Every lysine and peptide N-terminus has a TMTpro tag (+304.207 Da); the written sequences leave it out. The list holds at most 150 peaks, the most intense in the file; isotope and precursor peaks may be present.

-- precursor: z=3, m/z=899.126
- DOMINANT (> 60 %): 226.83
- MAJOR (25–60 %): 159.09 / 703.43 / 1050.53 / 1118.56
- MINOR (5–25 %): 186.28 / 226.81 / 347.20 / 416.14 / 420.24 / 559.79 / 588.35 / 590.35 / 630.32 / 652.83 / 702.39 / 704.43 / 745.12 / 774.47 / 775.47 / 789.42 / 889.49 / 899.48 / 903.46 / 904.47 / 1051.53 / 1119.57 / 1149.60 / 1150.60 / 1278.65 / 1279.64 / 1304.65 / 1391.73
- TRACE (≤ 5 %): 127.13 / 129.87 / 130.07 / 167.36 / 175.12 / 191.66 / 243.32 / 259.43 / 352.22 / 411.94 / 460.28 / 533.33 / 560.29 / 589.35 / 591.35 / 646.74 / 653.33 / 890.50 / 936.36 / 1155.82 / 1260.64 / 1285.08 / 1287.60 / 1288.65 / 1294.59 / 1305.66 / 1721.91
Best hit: DLGIADNDWIEVFNSNGALTAR
Assignment confidence: very high
Mods: only the fixed ones
Chemical formula: C112[13C]7H184N30[15N]2O39
Observed mass: 2694.356 Da
Interpreted peaks: y1 175.12, y3 347.20, y4 460.28, y6 588.35, y7 702.39, y8 789.42, y9 903.46, y10 1050.53, y11 1149.60, y12 1278.65, y13 1391.73, b1 420.24, b2 533.33, b3 590.35, b4 703.43, b5 774.47, b6 889.49, b8 1118.56, b9 1304.65, y12-18 1260.64, b9-17 1287.60, internal ADND 416.14, Imm-W 159.09, reporter ion 127.13, y6 isotope 589.35, b3 isotope 591.35, b4 isotope 704.43, b5 isotope 775.47, b6 isotope 890.50, y9 isotope 904.47, y10 isotope 1051.53, b8 isotope 1119.57, y11 isotope 1150.60, y12 isotope 1279.64, b9 isotope 1305.66

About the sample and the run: The digestion used trypsin. MS instrument: Orbitrap Fusion Lumos.